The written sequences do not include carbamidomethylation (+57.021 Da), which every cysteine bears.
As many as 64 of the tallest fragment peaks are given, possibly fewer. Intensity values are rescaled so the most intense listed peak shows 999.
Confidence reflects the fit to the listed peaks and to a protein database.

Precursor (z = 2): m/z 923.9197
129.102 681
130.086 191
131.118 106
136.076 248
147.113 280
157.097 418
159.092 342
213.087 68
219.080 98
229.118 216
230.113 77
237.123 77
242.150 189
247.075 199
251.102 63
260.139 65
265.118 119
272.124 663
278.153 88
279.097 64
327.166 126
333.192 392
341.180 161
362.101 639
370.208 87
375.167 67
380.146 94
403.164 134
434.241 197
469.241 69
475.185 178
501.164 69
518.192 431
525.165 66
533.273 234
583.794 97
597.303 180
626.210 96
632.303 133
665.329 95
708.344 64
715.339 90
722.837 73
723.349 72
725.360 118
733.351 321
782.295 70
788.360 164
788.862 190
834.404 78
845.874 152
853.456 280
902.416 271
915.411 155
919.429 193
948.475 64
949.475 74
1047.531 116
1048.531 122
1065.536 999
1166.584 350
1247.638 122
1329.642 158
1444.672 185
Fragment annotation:
147.11: y1 +K
333.19: y2 +W
434.24: y3 +T
597.30: y4 +Y
725.36: y5 +Q
853.46: y6 +K
1065.54: y8 +PD
533.27: y8 2+
1166.58: y9 +T
583.79: y9 2+
1329.64: y10 +Y
665.33: y10 2+
1444.67: y11 +D
722.84: y11 2+
788.36: y12 2+ +M
845.87: y13 2+ +D
157.10: b1 +[Carbamyl]-I
272.12: b2 +D
403.16: b3 +M
518.19: b4 +D
782.30: b6 +YT
130.09: y1-NH3
1047.53: y8-H2O
129.10: a1
375.17: a3
915.41: parent-NH3 2+
213.09: internal PD
219.08: internal DM-CO
237.12: internal YT-CO
247.08: internal DM
251.10: internal DY-CO
265.12: internal YT
279.10: internal DY
341.18: internal PDK
362.10: internal DMD
380.15: internal DYT
469.24: internal PDKQ
525.17: internal DMDY
632.30: internal PDKQY
733.35: internal PDKQYT
136.08: imm Y
159.09: imm W
788.86: y12 2+ M+1
1048.53: y8-H2O M+1
Candidate: [Carbamyl]-IDMDYTPDKQYTWK
Posterior probability: 90%
Mods: carbamylation on the N-terminus
Theoretical neutral mass: 1845.8244 Da
Precursor mass error: +0.3 ppm
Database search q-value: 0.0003
Species: Nematostella vectensis

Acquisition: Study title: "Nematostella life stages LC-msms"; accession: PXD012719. The sample is from Nematostella vectensis. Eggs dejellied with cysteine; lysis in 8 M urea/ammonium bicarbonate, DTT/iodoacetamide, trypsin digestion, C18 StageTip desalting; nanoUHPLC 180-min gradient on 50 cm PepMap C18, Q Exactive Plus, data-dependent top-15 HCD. Digest: trypsin. Fragmentation method: HCD.